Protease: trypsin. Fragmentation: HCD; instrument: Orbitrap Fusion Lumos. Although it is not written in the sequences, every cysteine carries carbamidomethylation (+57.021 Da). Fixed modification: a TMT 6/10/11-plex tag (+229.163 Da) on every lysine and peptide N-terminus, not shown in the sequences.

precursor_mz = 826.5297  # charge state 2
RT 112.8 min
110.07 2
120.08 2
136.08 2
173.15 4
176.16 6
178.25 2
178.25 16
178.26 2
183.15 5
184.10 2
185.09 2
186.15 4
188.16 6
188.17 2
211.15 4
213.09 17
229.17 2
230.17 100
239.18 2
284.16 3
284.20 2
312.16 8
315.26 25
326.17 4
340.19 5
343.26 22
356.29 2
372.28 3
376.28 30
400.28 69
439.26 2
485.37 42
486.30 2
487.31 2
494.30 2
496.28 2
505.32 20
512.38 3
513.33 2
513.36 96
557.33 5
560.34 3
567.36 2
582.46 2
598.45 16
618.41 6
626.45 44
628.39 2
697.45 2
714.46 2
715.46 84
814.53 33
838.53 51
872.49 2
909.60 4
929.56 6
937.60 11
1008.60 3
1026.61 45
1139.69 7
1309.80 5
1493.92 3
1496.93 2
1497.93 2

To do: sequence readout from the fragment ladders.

The neutral mass of the precursor (m/z 826.5297, 2+) is 1651.045 Da.

y ladder from the C-terminus, baseline water + proton = 19.018:
y1 376.28: +357.26 = K(+229.16)
y2 505.32: +129.04 = E
y3 618.41: +113.09 = L/I
y4 715.46: +97.05 = P
y5 814.53: +99.07 = V
y6 929.56: +115.03 = D
y7 1026.61: +97.05 = P
y8 1139.69: +113.08 = L/I
y10 1309.80: +170.11 = a mass that would fit A + V, or G + L/I
Interval from the last y ion to the full peptide (MH+): 342.25 = L/I with the terminal +229.16

Series: b; read from: N-terminus; start: a proton (1.007):
b1 343.26: +342.25 = L/I with the terminal +229.16
b2 400.28: +57.02 = G
b3 513.36: +113.08 = L/I
b4 626.45: +113.09 = L/I
b6 838.53: +212.08 = a mass that would fit D + P
b7 937.60: +99.07 = V

Peptide matched to the spectrum: IGLLPDVPLEK, computed mass 1651.033 Da. The mass differences alone cannot distinguish L from I.

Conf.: high, 99%
Identified fragments:
y1 +K: 376.28
y2 +E: 505.32
y3 +L: 618.41
y4 +P: 715.46
y5 +V: 814.53
y6 +D: 929.56
y7 +P: 1026.61
y8 +L: 1139.69
y10 +GL: 1309.80
b1 +I: 343.26
b2 +G: 400.28
b3 +L: 513.36
b4 +L: 626.45
b6 +PD: 838.53
b7 +V: 937.60
y2-H2O: 487.31
y4-H2O: 697.45
y7-H2O: 1008.60
a1: 315.26
a2: 372.28
a3: 485.37
a4: 598.45
a7: 909.60
internal LP-CO: 183.15
internal PD-CO: 185.09
internal LP: 211.15
internal PD: 213.09
internal GLL: 284.20
internal PDV: 312.16
internal LPD: 326.17
internal PLE: 340.19
internal LLPD: 439.26
intact tag: 230.17